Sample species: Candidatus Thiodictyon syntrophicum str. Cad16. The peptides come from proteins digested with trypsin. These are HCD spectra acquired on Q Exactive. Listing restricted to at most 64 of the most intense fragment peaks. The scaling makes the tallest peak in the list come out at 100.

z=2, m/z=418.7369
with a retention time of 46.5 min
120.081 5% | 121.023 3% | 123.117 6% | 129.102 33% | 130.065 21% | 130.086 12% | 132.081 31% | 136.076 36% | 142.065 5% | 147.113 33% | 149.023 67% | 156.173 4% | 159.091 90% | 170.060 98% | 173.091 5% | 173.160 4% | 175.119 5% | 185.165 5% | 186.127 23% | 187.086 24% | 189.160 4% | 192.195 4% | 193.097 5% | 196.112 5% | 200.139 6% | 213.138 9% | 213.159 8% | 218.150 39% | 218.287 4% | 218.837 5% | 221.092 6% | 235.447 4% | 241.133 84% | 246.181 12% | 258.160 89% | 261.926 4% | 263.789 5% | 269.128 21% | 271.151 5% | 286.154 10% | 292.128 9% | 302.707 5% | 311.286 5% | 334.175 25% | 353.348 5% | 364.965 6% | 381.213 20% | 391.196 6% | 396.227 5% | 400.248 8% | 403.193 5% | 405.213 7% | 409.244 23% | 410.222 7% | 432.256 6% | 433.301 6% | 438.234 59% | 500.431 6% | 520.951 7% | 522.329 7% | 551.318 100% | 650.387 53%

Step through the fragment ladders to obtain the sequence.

The neutral mass calculated from the precursor m/z 418.7369 and charge 2+ is 835.459 Da.

In the y series, reading runs from the C-terminus and begins at water plus a proton (19.018):
y1 147.113: +128.095 = K
y2 218.150: +71.037 = A
y3 381.213: +163.063 = Y
y4 438.234: +57.021 = G
y5 551.318: +113.084 = L/I
y6 650.387: +99.069 = V
From: last y ion; to: whole peptide (MH+); difference: 186.08 = W

The spectrum is assigned to WVIGYAK, calculated mass 835.459 Da. The steps do not tell L from I, so the letters chosen there are not shown by the ladders.

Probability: 0.99
Peak assignments:
129.102 → y1-H2O
130.086 → y1-NH3
136.076 → immonium Y
147.113 → y1
159.091 → immonium W
185.165 → int(VI-CO)
193.097 → int(GY-CO)
200.139 → y2-H2O
213.159 → int(VI)
218.150 → y2
221.092 → int(GY)
258.160 → a2
286.154 → b2
292.128 → int(GYA)
334.175 → int(IGY)
381.213 → y3
405.213 → int(IGYA)
410.222 → p-NH3^2
438.234 → y4
551.318 → y5
650.387 → y6